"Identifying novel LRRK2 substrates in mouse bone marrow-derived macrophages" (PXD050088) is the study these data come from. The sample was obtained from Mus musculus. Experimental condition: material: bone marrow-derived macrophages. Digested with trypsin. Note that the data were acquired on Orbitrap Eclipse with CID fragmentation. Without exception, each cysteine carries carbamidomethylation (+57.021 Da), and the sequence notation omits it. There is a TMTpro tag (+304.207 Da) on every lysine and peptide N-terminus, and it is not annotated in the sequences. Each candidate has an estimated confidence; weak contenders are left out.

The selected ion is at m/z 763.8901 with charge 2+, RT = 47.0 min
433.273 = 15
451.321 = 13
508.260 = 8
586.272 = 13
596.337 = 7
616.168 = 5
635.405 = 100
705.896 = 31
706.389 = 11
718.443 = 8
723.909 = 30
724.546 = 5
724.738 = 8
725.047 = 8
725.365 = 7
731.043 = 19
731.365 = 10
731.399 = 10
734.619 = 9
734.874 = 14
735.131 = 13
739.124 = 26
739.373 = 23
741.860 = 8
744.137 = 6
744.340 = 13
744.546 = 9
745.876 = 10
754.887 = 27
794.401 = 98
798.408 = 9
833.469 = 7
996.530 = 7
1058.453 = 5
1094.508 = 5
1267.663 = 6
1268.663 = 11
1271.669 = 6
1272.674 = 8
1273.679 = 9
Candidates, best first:
  QYDT[Phospho]PSK [confident, 99%]
Modifications: phosphorylation on T4; Formula: C52[13C]14H106N11[15N]4O23P; Theoretical neutral mass: 1525.7675 Da; Mass error: -1.2 ppm; Matched intensity: 47%; Order taken from the database: D3-T4, P5-S6
Fragment matches: 433.27 -> b(1), 451.32 -> y(1), 596.34 -> b(2), 635.41 -> y(3), 718.44 -> y(4)-H3PO4, 754.89 -> p-H2O^2+, 794.40 -> b(4)-H3PO4, 798.41 -> y(4)-H2O, 833.47 -> y(5)-H3PO4, 996.53 -> y(6)-H3PO4, 1058.45 -> b(6)-H2O, 1094.51 -> y(6)